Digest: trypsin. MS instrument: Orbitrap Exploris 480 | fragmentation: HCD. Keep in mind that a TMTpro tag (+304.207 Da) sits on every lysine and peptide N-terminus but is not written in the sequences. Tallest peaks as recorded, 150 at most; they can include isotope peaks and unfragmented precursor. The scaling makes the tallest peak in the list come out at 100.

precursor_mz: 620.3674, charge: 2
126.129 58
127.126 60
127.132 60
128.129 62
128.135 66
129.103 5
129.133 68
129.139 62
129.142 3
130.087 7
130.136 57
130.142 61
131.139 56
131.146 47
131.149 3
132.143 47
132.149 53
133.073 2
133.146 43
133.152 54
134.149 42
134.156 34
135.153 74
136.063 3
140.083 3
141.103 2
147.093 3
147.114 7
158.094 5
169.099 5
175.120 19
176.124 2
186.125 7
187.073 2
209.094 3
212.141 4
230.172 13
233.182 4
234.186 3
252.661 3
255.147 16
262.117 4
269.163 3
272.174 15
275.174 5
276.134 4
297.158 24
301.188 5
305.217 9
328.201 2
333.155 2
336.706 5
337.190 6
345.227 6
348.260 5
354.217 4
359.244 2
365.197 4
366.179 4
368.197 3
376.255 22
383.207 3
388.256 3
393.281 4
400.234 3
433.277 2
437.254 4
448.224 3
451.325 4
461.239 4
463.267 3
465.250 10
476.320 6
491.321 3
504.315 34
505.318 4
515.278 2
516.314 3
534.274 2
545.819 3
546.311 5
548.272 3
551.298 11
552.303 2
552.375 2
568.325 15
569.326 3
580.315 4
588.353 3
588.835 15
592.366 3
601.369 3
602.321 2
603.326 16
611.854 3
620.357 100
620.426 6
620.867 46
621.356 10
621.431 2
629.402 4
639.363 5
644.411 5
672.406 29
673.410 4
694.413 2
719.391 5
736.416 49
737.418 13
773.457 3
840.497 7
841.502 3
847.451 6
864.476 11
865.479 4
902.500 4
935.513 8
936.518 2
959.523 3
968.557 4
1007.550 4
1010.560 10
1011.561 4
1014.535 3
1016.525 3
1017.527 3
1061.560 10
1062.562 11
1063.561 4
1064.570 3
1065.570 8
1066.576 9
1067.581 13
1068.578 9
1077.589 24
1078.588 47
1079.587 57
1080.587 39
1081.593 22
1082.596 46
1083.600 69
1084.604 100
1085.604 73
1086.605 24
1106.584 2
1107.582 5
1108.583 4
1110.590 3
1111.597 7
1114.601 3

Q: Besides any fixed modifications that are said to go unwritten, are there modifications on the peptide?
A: None to report.

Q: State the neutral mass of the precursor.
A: It comes to 1238.720 Da, via (m/z − 1.00728) × 2.

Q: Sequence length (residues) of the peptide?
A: Residues: 9.

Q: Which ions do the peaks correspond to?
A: 175.120 (y_1 +R), 272.174 (y_2 +P), 400.234 (y_3 +Q), 568.325 (y_5 +PA), 639.363 (y_6 +A), 736.416 (y_7 +P), 864.476 (y_8 +Q), 376.255 (b_1 +A), 504.315 (b_2 +Q), 601.369 (b_3 +P), 672.406 (b_4 +A), 840.497 (b_6 +PA), 968.557 (b_7 +Q), 158.094 (y_1-NH3), 255.147 (y_2-NH3), 383.207 (y_3-NH3), 551.298 (y_5-NH3), 719.391 (y_7-NH3), 847.451 (y_8-NH3), 348.260 (a_1), 476.320 (a_2), 644.411 (a_4), 611.854 (prec-NH3(2+)), 297.158 (QPA internal), 337.190 (PAPA internal), 368.197 (APAQ internal), 465.250 (PAPAQ internal), 305.217 (intact tag), 126.129 (reporter ion), 127.126 (reporter ion), 127.132 (reporter ion), 128.129 (reporter ion), 128.135 (reporter ion), 129.133 (reporter ion), 129.139 (reporter ion), 129.142 (reporter ion), 130.136 (reporter ion), 130.142 (reporter ion), 131.139 (reporter ion), 131.146 (reporter ion), 131.149 (reporter ion), 132.143 (reporter ion), 132.149 (reporter ion), 133.146 (reporter ion), 133.152 (reporter ion), 134.149 (reporter ion), 134.156 (reporter ion), 135.153 (reporter ion), 176.124 (y_1+i), 505.318 (b_2+i), 552.303 (y_5-NH3+i), 569.326 (y_5+i), 673.410 (b_4+i), 737.418 (y_7+i), 841.502 (b_6+i), 865.479 (y_8+i)

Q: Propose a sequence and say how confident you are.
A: AQPAPAQPR - 99%

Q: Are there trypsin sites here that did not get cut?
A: It has none.